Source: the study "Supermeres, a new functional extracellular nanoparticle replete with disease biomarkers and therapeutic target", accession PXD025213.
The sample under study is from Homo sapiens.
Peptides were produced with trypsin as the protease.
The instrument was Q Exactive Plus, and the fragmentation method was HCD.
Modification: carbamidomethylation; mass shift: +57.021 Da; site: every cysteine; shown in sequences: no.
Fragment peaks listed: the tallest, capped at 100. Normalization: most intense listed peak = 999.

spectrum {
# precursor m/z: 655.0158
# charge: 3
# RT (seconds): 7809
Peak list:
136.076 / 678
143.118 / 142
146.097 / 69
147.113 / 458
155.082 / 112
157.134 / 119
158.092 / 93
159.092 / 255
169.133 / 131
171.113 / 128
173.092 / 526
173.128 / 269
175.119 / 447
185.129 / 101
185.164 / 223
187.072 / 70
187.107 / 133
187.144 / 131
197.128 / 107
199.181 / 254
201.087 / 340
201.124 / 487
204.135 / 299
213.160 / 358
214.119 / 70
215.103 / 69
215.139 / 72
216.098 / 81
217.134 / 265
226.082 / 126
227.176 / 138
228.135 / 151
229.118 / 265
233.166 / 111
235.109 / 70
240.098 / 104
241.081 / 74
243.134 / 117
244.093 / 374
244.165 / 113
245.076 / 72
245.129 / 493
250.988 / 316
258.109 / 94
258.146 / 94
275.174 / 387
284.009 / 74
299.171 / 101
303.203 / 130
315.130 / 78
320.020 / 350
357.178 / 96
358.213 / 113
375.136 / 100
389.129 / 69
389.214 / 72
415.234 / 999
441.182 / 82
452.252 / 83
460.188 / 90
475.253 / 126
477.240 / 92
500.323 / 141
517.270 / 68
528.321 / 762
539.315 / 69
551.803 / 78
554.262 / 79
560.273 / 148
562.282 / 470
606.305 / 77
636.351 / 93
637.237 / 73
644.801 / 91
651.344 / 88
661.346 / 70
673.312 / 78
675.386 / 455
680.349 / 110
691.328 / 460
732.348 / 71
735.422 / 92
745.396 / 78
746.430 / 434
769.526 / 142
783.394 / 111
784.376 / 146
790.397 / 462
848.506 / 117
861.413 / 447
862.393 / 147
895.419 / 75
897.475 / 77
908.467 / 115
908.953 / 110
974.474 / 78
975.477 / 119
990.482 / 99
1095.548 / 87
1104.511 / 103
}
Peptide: [Delta:H(2)C(2)]-FALGIFAINEAVESGDVGK [90%]
Calculated mass: 1962.0098 Da; Error: +8.0 ppm; Explained intensity: 37%; Backbone bonds with an ion: 15 of 18; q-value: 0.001; Neutral mass: 1962.026 Da
Ions assigned: 147.11 -> y1; 204.14 -> y2; 303.20 -> y3; 475.25 -> y5; 562.28 -> y6; 691.33 -> y7; 790.40 -> y8; 990.48 -> y10; 1104.51 -> y11; 245.13 -> b2; 358.21 -> b3; 415.23 -> b4; 528.32 -> b5; 675.39 -> b6; 746.43 -> b7; 187.11 -> y2-NH3; 673.31 -> y7-H2O; 146.10 -> a1; 217.13 -> a2; 500.32 -> a5; 299.17 -> int(AIN); 315.13 -> int(NEA); 357.18 -> int(INE); 389.13 -> int(ESGD)